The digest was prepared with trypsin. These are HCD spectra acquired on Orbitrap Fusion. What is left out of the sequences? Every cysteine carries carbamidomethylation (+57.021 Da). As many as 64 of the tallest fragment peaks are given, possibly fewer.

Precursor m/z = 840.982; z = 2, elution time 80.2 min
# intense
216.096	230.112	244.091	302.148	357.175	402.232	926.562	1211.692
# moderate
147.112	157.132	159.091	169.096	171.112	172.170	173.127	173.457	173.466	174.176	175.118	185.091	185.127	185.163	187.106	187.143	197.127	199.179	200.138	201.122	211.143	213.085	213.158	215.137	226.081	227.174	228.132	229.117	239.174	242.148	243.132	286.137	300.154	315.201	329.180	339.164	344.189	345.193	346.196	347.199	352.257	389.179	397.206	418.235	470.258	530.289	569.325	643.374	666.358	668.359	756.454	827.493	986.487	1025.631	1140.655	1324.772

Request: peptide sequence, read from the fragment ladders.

Precursor: m/z 840.982; charge: 2+; neutral mass: 1679.949 Da.

From a start of water plus a proton (19.018), the y ions read from the C-terminal end:
y1 147.112: +128.094 = K
y3 315.201: +168.089 = a gap (could be A + P, in either order)
y4 402.232: +87.031 = S
y5 530.289: +128.057 = Q
y6 643.374: +113.085 = L/I
y7 756.454: +113.080 = L/I
y8 827.493: +71.039 = A
y9 926.562: +99.069 = V
y10 1025.631: +99.069 = V
y11 1140.655: +115.024 = D
y12 1211.692: +71.037 = A
y13 1324.772: +113.080 = L/I
Delta (MH+ - last y): 356.18 = a gap, not read here

For the b series, read from the N-terminus and start from a proton (1.007):
b2 244.091: +243.084 = a gap (could be D + Q, or E + N, or G + W, in either order)
b3 357.175: +113.084 = L/I
b4 470.258: +113.083 = L/I

Putting the steps together: [243.084 Da]LLADVVALLQS[168.089 Da]K. This is not a full sequence. L = Leu or Ile.

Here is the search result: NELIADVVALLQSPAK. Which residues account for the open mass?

Gap 243.084 -> NE (243.086)
Gap 168.089 -> PA (168.090)
Its calculated mass is 1679.946 Da, and the precursor gives 1679.949.

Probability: 0.99
Peak annotations: [(357.175, "b(3)"), (244.091, "b(2)"), (1211.692, "y(12)"), (216.096, "a(2)"), (926.562, "y(9)"), (402.232, "y(4)"), (827.493, "y(8)"), (201.122, "y(2)-NH3"), (1140.655, "y(11)"), (315.201, "y(3)"), (147.112, "y(1)"), (199.179, "int LI-CO"), (329.180, "a(3)"), (470.258, "b(4)"), (215.137, "int EL-CO"), (1324.772, "y(13)"), (643.374, "y(6)"), (171.112, "int VA"), (226.081, "b(2)-H2O"), (169.096, "int PA"), (242.148, "int LQ"), (530.289, "y(5)"), (756.454, "y(7)"), (200.138, "y(2)-H2O"), (286.137, "int ADV"), (227.174, "int LI"), (185.127, "int IA"), (1025.631, "y(10)"), (157.132, "int IA-CO"), (300.154, "int IAD"), (339.164, "b(3)-H2O"), (243.132, "int EL"), (185.091, "int SP")]